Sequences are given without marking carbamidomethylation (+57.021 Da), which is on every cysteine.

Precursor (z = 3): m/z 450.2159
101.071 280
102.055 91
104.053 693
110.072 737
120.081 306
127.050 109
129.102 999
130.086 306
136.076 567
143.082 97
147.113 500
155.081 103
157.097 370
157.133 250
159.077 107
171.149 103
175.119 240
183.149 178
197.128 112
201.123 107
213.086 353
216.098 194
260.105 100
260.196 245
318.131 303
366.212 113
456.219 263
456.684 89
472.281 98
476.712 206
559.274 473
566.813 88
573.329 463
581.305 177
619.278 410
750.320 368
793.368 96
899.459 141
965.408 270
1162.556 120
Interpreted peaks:
m/z 147.113: y1
m/z 456.219: y4
m/z 619.278: y5
m/z 750.320: y6
m/z 965.408: y8
m/z 129.102: y1-H2O
m/z 130.086: y1-NH3
m/z 366.212: b4-H2O
m/z 581.305: b6-H2O
m/z 101.071: a1
m/z 143.082: int. AA
m/z 201.123: int. LS
m/z 216.098: int. SQ
m/z 260.105: int. QM
m/z 104.053: imm. M
m/z 110.072: imm. H
m/z 136.076: imm. Y
Candidate: QAALSQMYGHDK (90%)
Calculated monoisotopic mass: 1347.6241 Da
Error: +1.3 ppm
Share of listed intensity explained: 57%
Bond coverage: 5 of 11
Protein: Uncharacterized protein (NEMVEDRAFT_v1g206387, A7S3W0)
Taxon: Nematostella vectensis
Measured neutral mass: 1347.626 Da
Stretches of unproven order: Q1-L4, S5-Q6, G9-D11

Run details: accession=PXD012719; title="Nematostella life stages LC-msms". The sample comes from Nematostella vectensis. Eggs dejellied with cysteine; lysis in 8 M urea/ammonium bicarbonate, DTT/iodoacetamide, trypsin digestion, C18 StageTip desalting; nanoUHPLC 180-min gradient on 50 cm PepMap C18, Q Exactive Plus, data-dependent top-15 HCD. Protease for the digest: trypsin. Charge deconvolution was applied to those fragments whose charge was readable.